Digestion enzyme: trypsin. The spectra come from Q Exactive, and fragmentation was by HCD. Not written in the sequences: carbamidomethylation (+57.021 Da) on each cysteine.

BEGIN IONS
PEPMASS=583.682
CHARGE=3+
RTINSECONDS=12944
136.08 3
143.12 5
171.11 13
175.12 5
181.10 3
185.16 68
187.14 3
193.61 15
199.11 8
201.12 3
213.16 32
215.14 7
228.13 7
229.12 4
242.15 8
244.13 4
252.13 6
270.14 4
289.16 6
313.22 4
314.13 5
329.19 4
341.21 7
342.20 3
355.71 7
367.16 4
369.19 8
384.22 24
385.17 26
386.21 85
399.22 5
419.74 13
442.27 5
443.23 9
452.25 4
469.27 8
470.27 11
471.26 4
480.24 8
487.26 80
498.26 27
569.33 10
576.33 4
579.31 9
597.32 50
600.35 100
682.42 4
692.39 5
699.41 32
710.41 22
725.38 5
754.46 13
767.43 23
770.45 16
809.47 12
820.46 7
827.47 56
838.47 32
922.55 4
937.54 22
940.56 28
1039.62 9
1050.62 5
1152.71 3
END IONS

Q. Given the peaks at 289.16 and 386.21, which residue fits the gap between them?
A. That is a gap of 97.05, so it matches proline (P) (residue mass 97.05).

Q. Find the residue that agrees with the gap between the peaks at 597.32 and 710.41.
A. The separation is 113.09, consistent with leucine or isoleucine (L/I) at residue mass 113.08.

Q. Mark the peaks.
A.
143.12: internal-IG-CO
171.11: internal-IG
175.12: y1
181.10: internal-PT-H2O
185.16: a2
187.14: internal-LT-CO
193.61: y4++
199.11: internal-PT
201.12: internal-DL-CO
213.16: b2
215.14: internal-LT
228.13: internal-GAV
229.12: internal-DL
242.15: internal-IGA
244.13: y5++
252.13: internal-PTA-H2O
270.14: internal-PTA
289.16: y3
369.19: y4-NH3
385.17: internal-PTAD
386.21: y4
399.22: internal-ADLV
487.26: y5
498.26: internal-PTADL
569.33: a6
579.31: b6-H2O
597.32: b6
600.35: y6
682.42: a7
692.39: b7-H2O
699.41: y7
710.41: b7
770.45: y8
809.47: b8
827.47: y9
940.56: y10
1039.62: y11
1050.62: b11
1152.71: y12

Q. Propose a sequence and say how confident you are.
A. LVPTADLVIGAVLTPGGR
Estimated confidence: 99%

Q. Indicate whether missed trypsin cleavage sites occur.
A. No site was missed.

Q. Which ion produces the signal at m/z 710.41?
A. m/z 710.41 represents b7, namely the first 7 residues (LVPTADL), charge 1+.

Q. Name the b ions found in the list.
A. b2, b6, b7, b8 and b11.